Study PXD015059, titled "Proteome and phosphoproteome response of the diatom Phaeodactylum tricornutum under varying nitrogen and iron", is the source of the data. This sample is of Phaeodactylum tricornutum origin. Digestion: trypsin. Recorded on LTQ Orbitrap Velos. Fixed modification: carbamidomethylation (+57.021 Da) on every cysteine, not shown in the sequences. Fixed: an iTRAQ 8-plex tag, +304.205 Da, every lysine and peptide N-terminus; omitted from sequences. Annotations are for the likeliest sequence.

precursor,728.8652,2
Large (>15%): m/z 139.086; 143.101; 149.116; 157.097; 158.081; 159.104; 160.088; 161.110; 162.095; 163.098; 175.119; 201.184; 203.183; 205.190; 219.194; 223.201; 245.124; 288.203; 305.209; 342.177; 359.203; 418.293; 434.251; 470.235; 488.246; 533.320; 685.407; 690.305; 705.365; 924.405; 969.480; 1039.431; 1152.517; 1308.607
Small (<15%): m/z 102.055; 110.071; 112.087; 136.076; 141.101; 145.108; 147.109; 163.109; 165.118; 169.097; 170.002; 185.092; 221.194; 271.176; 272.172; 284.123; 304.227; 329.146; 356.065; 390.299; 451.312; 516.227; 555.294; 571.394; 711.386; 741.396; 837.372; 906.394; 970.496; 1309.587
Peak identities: 175.12 = y1 +R | 359.20 = y3 +PS | 488.25 = y4 +E | 690.31 = y6 +SD | 837.37 = y7 +F | 924.41 = y8 +S | 1039.43 = y9 +D | 418.29 = b1 +I | 533.32 = b2 +D | 969.48 = b6 | 245.12 = y2-NH3 | 342.18 = y3-NH3 | 470.24 = y4-H2O | 906.39 = y8-H2O | 390.30 = a1 | 157.10 = internal-PS-CO | 185.09 = internal-PS | 102.06 = Imm-E | 112.09 = Imm-R-NH3
Match: IDSFSDEPSR (very strong, 99%)
Modifications: only the fixed ones; Chemical formula: C55[13C]7H97N16[15N]O23; Mass error: +0.7 ppm; Protein: Nucleolar protein 56 (PTTT1_LOCUS44612, A0A8J9X636); Species: Phaeodactylum tricornutum; Measured neutral mass: 1455.716 Da